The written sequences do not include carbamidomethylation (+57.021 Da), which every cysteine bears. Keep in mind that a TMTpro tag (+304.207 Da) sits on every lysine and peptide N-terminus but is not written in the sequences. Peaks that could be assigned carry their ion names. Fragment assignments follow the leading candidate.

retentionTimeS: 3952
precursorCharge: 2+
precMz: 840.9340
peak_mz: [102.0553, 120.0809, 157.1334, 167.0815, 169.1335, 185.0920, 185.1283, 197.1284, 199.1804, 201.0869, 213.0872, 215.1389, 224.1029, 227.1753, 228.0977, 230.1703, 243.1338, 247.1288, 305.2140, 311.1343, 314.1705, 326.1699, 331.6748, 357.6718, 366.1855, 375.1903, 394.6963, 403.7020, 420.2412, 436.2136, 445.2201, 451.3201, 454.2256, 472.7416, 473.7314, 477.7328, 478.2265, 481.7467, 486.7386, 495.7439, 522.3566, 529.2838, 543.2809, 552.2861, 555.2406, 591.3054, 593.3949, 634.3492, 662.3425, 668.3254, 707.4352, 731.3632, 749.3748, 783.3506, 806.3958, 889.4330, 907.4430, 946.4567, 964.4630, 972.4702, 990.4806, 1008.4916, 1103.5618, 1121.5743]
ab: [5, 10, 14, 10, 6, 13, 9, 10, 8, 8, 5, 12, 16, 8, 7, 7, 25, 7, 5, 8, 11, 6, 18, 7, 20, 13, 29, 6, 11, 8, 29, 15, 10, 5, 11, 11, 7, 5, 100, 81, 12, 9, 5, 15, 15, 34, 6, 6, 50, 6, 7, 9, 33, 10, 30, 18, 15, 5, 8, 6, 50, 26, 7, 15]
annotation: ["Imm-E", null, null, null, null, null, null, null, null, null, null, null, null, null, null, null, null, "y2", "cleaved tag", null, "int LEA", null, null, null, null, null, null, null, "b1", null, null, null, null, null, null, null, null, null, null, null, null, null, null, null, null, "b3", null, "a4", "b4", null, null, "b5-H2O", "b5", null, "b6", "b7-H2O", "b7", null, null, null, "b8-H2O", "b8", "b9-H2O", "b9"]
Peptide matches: {"DGNASGTTLLEALD": "99%"}
PTMs: only the fixed ones; Calculated mass: 1679.8538 Da; Intensity explained: 34%; Backbone bonds with an ion: 9 of 13; Observed mass: 1679.853 Da; Cleavage: one end was not made by the enzyme; Order not fixed by the main ion series: G2-N3, L10-A12, L13-D14

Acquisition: The material is from Homo sapiens. Time-resolved IMPRINTS-CETSA was used to profile changes in protein thermal stability and abundance in HEK293 cells treated with urolithin. Cells from three biological replicates treated with DMSO or urolithin for 30 min, 2 h, 6 h and 12 h were heated and multiplexed with TMT16 labels, and each multiplex was fractionated before LC-MS. Sample details: strain: HEK293; material: cells; fraction: 2. Proteins were subjected to digestion with trypsin. Data were collected with HCD fragmentation on Q Exactive.